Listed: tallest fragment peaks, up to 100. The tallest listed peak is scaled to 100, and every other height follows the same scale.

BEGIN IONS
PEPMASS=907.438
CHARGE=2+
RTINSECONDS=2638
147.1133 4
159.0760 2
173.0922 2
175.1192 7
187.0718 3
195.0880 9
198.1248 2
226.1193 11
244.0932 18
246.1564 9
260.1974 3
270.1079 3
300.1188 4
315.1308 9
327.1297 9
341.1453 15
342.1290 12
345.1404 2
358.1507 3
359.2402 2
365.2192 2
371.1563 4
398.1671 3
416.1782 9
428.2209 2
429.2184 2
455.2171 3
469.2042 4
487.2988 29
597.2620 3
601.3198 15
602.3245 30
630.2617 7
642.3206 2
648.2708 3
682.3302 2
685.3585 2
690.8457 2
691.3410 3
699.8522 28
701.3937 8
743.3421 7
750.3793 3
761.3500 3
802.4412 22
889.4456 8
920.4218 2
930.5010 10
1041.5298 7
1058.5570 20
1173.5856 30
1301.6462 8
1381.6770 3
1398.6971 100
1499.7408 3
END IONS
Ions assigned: 175.12 y1, 246.16 y2, 359.24 y3, 487.30 y4, 602.32 y5, 701.39 y6, 802.44 y7, 930.50 y8, 1058.56 y9, 1173.59 y10, 1301.65 y11, 1398.70 y12, 699.85 y12 2+, 1499.74 y13, 750.38 y13 2+, 244.09 b3, 315.13 b4, 416.18 b5, 1041.53 y9-NH3, 642.32 y11-H2O 2+, 1381.68 y12-NH3, 690.85 y12-H2O 2+, 691.34 y12-NH3 2+, 398.17 b5-H2O, 159.08 int. AD-CO, 173.09 int. AT, 187.07 int. AD, 198.12 int. PQ-CO, 226.12 int. PQ, 341.15 int. PQD, 469.20 int. PQDQ, 597.26 int. PQDQQ
Peptide: GADATPQDQQTVDQIAR - very high
Chemical formula: C73H120N24O30
Calculated monoisotopic mass: 1812.8602 Da
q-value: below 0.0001
Source protein: Plastid lipid-associated protein/fibrillin conserved domain-containing protein (KK1_017730, A0A151T831)
Protein's organism: Cajanus cajan
Neutral mass: 1812.861 Da
Residues the ladder does not order: G1-D3

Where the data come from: The sample material stems from Cajanus cajan. Conditions of this sample: material: leaf. Digest: trypsin. Mass spectrometer used: Q Exactive HF.